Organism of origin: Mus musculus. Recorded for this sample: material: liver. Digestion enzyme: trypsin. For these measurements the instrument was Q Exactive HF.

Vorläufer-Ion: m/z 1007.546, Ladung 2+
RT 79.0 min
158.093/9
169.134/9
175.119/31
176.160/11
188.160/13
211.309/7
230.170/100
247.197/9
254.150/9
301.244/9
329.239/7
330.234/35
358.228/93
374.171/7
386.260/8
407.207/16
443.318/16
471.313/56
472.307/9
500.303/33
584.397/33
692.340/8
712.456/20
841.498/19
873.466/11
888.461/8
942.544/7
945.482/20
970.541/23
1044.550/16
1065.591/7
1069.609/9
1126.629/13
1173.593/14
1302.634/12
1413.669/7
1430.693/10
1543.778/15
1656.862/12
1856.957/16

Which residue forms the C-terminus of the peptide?
Arginine (R)

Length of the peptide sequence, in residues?
It has 16 residues.

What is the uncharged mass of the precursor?
2013.077 Da, the result of (m/z minus 1.00728) times 2.

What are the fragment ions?
175.119 y1; 407.207 y3; 692.340 y6; 888.461 y8; 945.482 y9; 1044.550 y10; 1173.593 y11; 1302.634 y12; 1430.693 y13; 1543.778 y14; 1656.862 y15; 358.228 b1; 471.313 b2; 584.397 b3; 712.456 b4; 841.498 b5; 970.541 b6; 1069.609 b7; 1126.629 b8; 158.093 y1-NH3; 1413.669 y13-NH3; 330.234 a1; 443.318 a2; 942.544 a6; 254.150 internal VGP; 230.170 intact tag

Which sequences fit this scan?
1. [TMT6plex]-QLLQEEVGPVGVETMR | 99%

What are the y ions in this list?
y1, y3, y6, y8, y9, y10, y11, y12, y13, y14 and y15.

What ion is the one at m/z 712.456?
m/z 712.456 is labelled b4, which refers to the first 4 residues (QLLQ), charge 1+.

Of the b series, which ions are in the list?
b1, b2, b3, b4, b5, b6, b7 and b8.